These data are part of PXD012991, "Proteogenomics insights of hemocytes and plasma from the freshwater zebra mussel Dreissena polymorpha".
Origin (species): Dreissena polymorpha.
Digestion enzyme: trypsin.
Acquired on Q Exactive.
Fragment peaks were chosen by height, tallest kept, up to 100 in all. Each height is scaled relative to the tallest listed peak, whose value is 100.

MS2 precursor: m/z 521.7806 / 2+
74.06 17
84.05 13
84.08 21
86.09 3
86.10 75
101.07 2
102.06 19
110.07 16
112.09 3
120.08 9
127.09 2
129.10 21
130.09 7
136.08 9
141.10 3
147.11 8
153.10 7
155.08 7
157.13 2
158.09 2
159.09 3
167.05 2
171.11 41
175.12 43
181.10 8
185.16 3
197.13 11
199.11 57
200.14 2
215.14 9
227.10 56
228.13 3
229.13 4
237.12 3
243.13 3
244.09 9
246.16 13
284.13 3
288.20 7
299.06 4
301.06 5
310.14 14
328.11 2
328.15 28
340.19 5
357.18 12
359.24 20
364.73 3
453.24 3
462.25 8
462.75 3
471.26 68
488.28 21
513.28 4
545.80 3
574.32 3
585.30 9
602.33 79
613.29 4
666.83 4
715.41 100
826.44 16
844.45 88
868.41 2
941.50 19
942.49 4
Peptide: TPEINEIAR [very strong]
Monoisotopic mass: 1041.5455 Da; Error: +1.1 ppm; Neutral mass: 1041.547 Da; Stretches of unproven order: none
Assigned peaks: a1 = 74.06, Imm-E-H2O = 84.05, Imm-L/I = 86.10, Imm-E = 102.06, Imm-R-NH3 = 112.09, y1-NH3 = 158.09, a2 = 171.11, y1 = 175.12, b2-H2O = 181.10, b2 = 199.11, int. IN-CO = 200.14, int. EI-CO = 215.14, int. PE = 227.10, int. IN = 228.13, y2-NH3 = 229.13, int. EI = 243.13, int. NE = 244.09, y2 = 246.16, b3-H2O = 310.14, b3 = 328.15, int. EIN = 357.18, y3 = 359.24, y8-H2O++ = 462.25, y8-NH3++ = 462.75, y8++ = 471.26, y4 = 488.28, y5-NH3 = 585.30, y5 = 602.33, y6 = 715.41, y7-H2O = 826.44, y7 = 844.45, y8 = 941.50